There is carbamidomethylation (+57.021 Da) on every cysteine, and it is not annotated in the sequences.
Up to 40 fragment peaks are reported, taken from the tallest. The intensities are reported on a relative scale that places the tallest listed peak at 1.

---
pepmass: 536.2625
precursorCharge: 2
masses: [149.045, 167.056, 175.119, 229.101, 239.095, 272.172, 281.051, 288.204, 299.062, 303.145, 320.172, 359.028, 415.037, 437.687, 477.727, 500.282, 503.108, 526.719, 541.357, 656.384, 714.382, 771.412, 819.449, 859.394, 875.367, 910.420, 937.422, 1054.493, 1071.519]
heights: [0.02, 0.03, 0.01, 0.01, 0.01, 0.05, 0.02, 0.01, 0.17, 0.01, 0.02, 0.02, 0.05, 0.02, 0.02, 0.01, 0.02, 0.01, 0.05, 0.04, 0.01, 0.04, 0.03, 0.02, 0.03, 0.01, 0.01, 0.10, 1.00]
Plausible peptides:
1) NADDDRIPR	strong, 90%
Modifications: none
Calculated monoisotopic mass: 1070.5105 Da
Intensity explained: 64%
Species: Homo sapiens
Precursor neutral mass: 1070.510 Da
Residues the ladder does not order: N1-D3, R6-I7
Assigned peaks: 1071.519 parent, 541.357 y4, 272.172 y2, 656.384 y5, 771.412 y6, 175.119 y1

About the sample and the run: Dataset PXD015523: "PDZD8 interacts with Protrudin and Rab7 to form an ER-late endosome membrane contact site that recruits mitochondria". The biological material was derived from Homo sapiens. Sample conditions: strain: HCT116; material: cells; treatment: DSP crosslinking; extract: immunoprecipitation, on-bead tryptic digest. The peptides result from digestion with trypsin. Mass spectrometer: Q Exactive Plus. Peaks come from MaxQuant's processed lists, in which most multiply charged fragments are given as 1+.